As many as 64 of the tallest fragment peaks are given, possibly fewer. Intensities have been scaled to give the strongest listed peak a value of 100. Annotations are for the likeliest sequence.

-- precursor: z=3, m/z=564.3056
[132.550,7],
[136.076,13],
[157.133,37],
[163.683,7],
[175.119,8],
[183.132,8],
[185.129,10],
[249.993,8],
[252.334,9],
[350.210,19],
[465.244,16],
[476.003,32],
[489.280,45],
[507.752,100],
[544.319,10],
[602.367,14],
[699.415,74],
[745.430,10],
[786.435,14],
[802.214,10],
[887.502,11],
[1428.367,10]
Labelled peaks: y1 +R at 175.119, y4 +SIN at 489.280, y5 +L at 602.367, y6 +P at 699.415, y6++ at 350.210, y7 +S at 786.435, y8 +T at 887.502, b2 +AI at 185.129, a2 at 157.133, imm(Y) at 136.076
Rank 1: AIVDYLETSPLSINR
Certainty: near certain
Modified residues: none; Monoisotopic mass: 1689.8938 Da; Precursor error: +0.7 ppm; Share of listed intensity explained: 52%; Backbone bonds with an ion: 7 of 14; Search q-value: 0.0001; Protein match: Uncharacterized protein LOC113506778 isoform X2 (LOC113506778, A0A7E5WX52); Residues: 100-114; Organism: Trichoplusia ni; Neutral mass: 1689.895 Da; Residues whose order the peaks leave open: A1-I2, V3-E7, S12-N14

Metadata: The study covers Spodoptera frugiperda and Trichoplusia ni. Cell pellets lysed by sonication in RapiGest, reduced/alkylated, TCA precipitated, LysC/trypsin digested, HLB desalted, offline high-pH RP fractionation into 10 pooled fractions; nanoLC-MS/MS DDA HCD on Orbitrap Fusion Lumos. Recorded for this sample: strain: High Five; material: cells; extract: tryptic peptides, high pH reversed-phase prefractionated; method: MaxQuant Andromeda peak list, HCD FTMS. Proteolysis was carried out with trypsin. The peak lists were processed by MaxQuant, which moves fragments of known charge to their 1+ m/z.